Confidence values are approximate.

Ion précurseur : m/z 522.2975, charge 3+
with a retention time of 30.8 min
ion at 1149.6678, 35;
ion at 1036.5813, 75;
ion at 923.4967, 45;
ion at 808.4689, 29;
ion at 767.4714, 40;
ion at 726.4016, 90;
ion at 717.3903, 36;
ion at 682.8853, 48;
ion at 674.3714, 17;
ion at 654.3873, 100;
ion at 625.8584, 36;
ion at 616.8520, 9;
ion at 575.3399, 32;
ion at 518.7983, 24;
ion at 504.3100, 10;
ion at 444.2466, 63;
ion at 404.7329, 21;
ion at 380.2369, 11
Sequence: LSNTLLDGRSFTLK
Confidence: 99%
PTMs: none
Mass error: +5.5 ppm
Cleavages seen: 7 of 13
Observed mass: 1563.871 Da
Annotated peaks: 404.7329 (y7^2), 518.7983 (y9^2), 575.3399 (y10^2), 616.8520 (y11-H2O^2), 625.8584 (y11^2), 674.3714 (y12-NH3^2), 682.8853 (y12^2), 717.3903 (y13-H2O^2), 726.4016 (y13^2), 808.4689 (y7), 923.4967 (y8), 1036.5813 (y9), 1149.6678 (y10)

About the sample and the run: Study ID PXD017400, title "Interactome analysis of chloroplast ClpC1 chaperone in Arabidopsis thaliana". The sample was prepared from Arabidopsis thaliana. Recorded for this sample: material: rosette leaf, StrepTactin affinity eluate. Digestion protease: trypsin. Run on Q Exactive.